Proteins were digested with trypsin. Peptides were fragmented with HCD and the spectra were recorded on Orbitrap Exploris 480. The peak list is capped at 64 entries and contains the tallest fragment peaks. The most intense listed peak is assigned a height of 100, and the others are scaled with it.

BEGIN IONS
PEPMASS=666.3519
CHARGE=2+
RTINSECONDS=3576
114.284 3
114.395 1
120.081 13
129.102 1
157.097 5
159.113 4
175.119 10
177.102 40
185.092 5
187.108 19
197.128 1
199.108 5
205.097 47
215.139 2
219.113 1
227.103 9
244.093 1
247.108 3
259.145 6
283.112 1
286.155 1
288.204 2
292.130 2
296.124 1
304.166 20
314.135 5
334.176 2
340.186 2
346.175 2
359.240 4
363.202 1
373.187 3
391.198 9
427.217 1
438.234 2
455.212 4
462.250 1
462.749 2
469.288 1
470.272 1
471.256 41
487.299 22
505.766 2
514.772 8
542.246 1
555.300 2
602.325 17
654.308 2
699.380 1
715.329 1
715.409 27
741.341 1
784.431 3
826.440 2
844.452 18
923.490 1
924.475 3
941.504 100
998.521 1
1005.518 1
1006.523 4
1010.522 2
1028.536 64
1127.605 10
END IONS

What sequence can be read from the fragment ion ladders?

The precursor is at m/z 666.3519, its charge is 2+, and its neutral mass is 1330.689 Da.

y series read C-terminus first; origin at water plus a proton (19.018):
y1 175.119: +156.101 = R
y2 288.204: +113.085 = L/I
y3 359.240: +71.036 = A
y4 487.299: +128.059 = Q
y5 602.325: +115.026 = D
y6 715.409: +113.084 = L/I
y7 844.452: +129.043 = E
y8 941.504: +97.052 = P
y9 1028.536: +87.032 = S
y10 1127.605: +99.069 = V
Interval from the last y ion to the full peptide (MH+): 204.09 = possibly F + G

Stepping through the b ions from the N-terminus, beginning from a proton (1.007):
b2 205.097: +204.090 = possibly F + G
b3 304.166: +99.069 = V
b4 391.198: +87.032 = S

The steps fix [gap 204.090]VSPELDQALR, where a mass stands for residues that they leave open. Each L may be isoleucine.

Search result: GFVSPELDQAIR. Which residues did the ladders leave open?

GF weighs 204.090, for the gap of 204.090.
Total: 1330.688 Da calculated, 1330.689 Da from the precursor.

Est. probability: 0.99
Assignments:
- y1, 175.119
- y2, 288.204
- y3, 359.240
- y4, 487.299
- y5, 602.325
- y6, 715.409
- y7, 844.452
- y8, 941.504
- y8(2+), 471.256
- y9, 1028.536
- y9(2+), 514.772
- y10, 1127.605
- b2, 205.097
- b3, 304.166
- b4, 391.198
- y4-H2O, 469.288
- y4-NH3, 470.272
- y7-H2O, 826.440
- y8-H2O, 923.490
- y8-NH3, 924.475
- y8-H2O(2+), 462.250
- y9-H2O, 1010.522
- y9-H2O(2+), 505.766
- y10-H2O(2+), 555.300
- b3-H2O, 286.155
- b4-H2O, 373.187
- a2, 177.102
- a4, 363.202
- internal SP-CO, 157.097
- internal VS-CO, 159.113
- internal SP, 185.092
- internal VS, 187.108
- internal PE-CO, 199.108
- internal PE, 227.103
- internal DQ, 244.093
- internal SPE-H2O, 296.124
- internal SPE, 314.135
- internal FVS, 334.176
- internal PEL, 340.186
- internal SPEL, 427.217
- internal PELD, 455.212
- internal PELDQA, 654.308
- imm(F), 120.081